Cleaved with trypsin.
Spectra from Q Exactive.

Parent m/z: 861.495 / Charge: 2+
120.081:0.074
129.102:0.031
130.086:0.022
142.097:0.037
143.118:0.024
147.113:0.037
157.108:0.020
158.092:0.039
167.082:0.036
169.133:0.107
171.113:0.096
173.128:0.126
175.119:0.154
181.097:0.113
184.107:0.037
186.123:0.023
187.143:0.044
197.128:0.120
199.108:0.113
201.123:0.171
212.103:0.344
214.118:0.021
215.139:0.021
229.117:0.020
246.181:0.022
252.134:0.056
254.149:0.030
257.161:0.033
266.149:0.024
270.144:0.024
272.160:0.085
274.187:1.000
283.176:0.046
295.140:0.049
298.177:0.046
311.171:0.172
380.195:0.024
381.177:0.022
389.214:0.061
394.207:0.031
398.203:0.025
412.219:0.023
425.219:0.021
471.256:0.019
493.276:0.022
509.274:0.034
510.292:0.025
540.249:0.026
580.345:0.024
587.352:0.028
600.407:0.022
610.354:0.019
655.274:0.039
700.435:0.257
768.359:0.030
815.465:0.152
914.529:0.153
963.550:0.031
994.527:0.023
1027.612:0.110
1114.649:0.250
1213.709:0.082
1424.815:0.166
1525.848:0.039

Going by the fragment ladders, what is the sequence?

Charge 2+ and m/z 861.495 put the neutral mass of the precursor at 1720.975 Da.

y series, C-terminal residue first, counted from water plus a proton (19.018):
y1 175.119: +156.101 = R
y2 274.187: +99.068 = V
y3 389.214: +115.027 = D
y5 587.352: +198.138 = a gap consistent with V + V
y6 700.435: +113.083 = L/I
y7 815.465: +115.030 = D
y8 914.529: +99.064 = V
y9 1027.612: +113.083 = L/I
y10 1114.649: +87.037 = S
y11 1213.709: +99.060 = V
y13 1424.815: +211.106 = maybe N + P; order not shown
y14 1525.848: +101.033 = T
Subtracting the last y ion from MH+: 196.13 = maybe P + V; order not shown

For the b series, read from the N-terminus and start from a proton (1.007):
b2 197.128: +196.121 = maybe P + V; order not shown
b3 298.177: +101.049 = T
b5 509.274: +211.097 = maybe N + P; order not shown

Together the steps give [gap 196.121]T[gap 211.097]VSLVDL[gap 198.138]DVR, with each open stretch written as its mass. Leu and Ile weigh the same, so both are written L.

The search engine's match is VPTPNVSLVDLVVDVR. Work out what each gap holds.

VP accounts for the 196.121 gap (calc. 196.121).
PN accounts for the 211.097 gap (calc. 211.096).
VV accounts for the 198.138 gap (calc. 198.137).
Calculated mass 1720.972 Da; observed 1720.975 Da.

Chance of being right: 98%
Peak identities:
157.108,y1-H2O
158.092,y1-NH3
169.133,a2
171.113,internal PT-CO
173.128,internal SL-CO
175.119,y1
181.097,internal PT-H2O
184.107,internal PN-CO
186.123,internal NV-CO
197.128,b2
199.108,internal PT
201.123,internal SL
212.103,internal PN
214.118,internal NV
229.117,internal DL
257.161,y2-NH3
274.187,y2
298.177,b3
311.171,internal PNV
389.214,y3
398.203,internal PNVS
412.219,internal TPNV
471.256,y4-NH3
509.274,b5
587.352,y5
610.354,internal PNVSLV
700.435,y6
815.465,y7
914.529,y8
1027.612,y9
1114.649,y10
1213.709,y11
1424.815,y13
1525.848,y14